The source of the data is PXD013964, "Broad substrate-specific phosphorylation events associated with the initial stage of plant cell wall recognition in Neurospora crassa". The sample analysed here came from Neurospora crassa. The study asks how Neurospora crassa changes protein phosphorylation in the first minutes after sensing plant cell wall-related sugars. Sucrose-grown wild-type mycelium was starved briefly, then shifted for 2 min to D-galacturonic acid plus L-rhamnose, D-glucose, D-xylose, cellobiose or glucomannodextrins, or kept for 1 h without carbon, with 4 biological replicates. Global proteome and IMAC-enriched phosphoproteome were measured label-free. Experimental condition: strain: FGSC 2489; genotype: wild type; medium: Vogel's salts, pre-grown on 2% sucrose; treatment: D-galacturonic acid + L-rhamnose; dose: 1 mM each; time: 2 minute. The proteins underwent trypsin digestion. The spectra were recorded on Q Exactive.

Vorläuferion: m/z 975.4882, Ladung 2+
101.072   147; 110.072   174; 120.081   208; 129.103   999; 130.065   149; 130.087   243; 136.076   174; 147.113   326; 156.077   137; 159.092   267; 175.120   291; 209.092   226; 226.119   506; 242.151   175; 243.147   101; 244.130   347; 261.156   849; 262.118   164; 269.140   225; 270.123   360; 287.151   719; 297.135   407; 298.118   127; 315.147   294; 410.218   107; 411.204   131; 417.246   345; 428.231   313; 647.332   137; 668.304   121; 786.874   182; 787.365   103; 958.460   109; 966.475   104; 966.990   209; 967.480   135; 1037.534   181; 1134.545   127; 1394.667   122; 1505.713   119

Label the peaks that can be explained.
y1 +K = 147.113; y2 +N = 261.156; y4 +GV = 417.246; y6 +TE = 647.332; y9 +RYA = 1037.534; y12 +EID = 1394.667; b2 +QW = 315.147; b3 +L = 428.231; y1-18 = 129.103; y1-17 = 130.087; y2-18 = 243.147; y2-17 = 244.130; y10-18 = 1134.545; y13-17 = 1505.713; b2-18 = 297.135; b2-17 = 298.118; b3-18 = 410.218; b3-17 = 411.204; b5-17 = 668.304; b13-18^2+ = 786.874; b13-17^2+ = 787.365; a1 = 101.072; a2 = 287.151; precursor-18^2+ = 966.475; precursor-17^2+ = 966.990; internal LQ = 242.151; immonium Y = 136.076; immonium W = 159.092

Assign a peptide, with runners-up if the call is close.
{"QWLQEIDRYATEGVNK": "99%"}

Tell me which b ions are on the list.
b2 and b3.

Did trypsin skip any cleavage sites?
1, on the C-terminal side of R8.

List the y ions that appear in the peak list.
y1, y2, y4, y6, y9 and y12.

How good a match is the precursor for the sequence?
Error in ppm: -1.3 (calculated m/z 975.4894).